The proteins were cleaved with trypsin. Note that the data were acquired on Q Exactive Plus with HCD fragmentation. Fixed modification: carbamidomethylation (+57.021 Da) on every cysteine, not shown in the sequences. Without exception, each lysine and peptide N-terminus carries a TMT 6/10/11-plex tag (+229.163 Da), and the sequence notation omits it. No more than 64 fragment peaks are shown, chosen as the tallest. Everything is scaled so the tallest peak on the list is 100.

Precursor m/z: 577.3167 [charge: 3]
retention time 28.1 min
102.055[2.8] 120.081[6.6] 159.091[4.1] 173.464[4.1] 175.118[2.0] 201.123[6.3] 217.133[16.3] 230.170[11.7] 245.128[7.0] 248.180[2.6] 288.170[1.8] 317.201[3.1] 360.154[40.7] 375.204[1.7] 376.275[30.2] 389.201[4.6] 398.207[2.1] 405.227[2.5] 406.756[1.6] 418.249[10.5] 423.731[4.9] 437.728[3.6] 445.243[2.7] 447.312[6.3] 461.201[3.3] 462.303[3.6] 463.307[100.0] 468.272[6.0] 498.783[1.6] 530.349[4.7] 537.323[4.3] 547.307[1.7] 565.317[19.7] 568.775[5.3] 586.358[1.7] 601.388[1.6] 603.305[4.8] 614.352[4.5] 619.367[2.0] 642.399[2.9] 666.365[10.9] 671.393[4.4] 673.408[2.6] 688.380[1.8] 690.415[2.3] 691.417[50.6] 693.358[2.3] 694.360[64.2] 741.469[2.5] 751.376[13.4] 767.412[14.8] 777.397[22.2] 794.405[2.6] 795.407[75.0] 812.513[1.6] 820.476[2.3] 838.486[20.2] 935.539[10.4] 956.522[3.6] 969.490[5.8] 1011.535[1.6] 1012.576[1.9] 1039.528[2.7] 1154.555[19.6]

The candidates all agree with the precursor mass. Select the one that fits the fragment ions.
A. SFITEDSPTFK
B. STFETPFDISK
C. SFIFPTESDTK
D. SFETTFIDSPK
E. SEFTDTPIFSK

Answer: B, STFETPFDISK. The number of matched b and y ions is 2 for A, 13 for B, 2 for C, 6 for D and 4 for E.

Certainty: confident, 99%
Matched peaks:
y1	376.275
y2	463.307
y4	691.417
y5	838.486
y6	935.539
y6 2+	468.272
b1	317.201
b2	418.249
b3	565.317
b4	694.360
b5	795.407
b7	1039.528
b8	1154.555
y4-H2O	673.408
y5-H2O	820.476
b3-H2O	547.307
b5-H2O	777.397
a3	537.323
a4	666.365
a5	767.412
a7	1011.535
int(IS)	201.123
int(PF-CO)	217.133
int(PF)	245.128
int(PFD)	360.154
int(TPFD)	461.201
immonium E	102.055
immonium F	120.081
intact tag	230.170